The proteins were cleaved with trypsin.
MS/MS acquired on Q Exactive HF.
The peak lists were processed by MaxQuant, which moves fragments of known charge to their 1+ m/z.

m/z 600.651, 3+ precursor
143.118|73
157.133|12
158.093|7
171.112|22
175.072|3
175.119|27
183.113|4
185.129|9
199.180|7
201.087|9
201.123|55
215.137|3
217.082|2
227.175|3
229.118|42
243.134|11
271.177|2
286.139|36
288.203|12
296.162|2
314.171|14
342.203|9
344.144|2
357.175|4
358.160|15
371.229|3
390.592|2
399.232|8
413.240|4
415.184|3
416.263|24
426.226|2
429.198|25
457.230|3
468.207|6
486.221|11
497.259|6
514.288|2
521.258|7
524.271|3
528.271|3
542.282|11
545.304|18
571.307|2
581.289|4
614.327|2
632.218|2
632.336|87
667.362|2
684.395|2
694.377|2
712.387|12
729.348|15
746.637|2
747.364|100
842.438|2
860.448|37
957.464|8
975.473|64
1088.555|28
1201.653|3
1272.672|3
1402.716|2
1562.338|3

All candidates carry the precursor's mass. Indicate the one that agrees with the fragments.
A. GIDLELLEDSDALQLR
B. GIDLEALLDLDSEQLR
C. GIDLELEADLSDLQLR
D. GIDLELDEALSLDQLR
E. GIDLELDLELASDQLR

B

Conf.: 0.99
Peak assignments: 143.118 a2+, 157.133 internal AL-CO, 158.093 y1-NH3+, 171.112 b2+, 175.119 y1+, 185.129 internal AL, 199.180 internal LL-CO, 201.087 internal EA, 201.123 internal ID-CO, 215.137 internal LE-CO, 217.082 internal SE, 227.175 internal LL, 229.118 internal ID, 243.134 internal LE, 271.177 y2-NH3+, 286.139 b3+, 288.203 y2+, 296.162 internal LEA-H2O, 314.171 internal LEA, 342.203 internal IDL, 344.144 internal DLD, 358.160 internal DLE, 413.240 internal ALLD, 416.263 y3+, 429.198 internal DLEA, 457.230 internal LDLD, 528.271 b5+, 545.304 y4+, 581.289 b6-H2O+, 614.327 y5-H2O+, 632.336 y5+, 684.395 a7+, 694.377 b7-H2O+, 712.387 b7+, 729.348 y6-H2O+, 747.364 y6+, 842.438 y7-H2O+, 860.448 y7+, 957.464 y8-H2O+, 975.473 y8+, 1088.555 y9+, 1201.653 y10+, 1272.672 y11+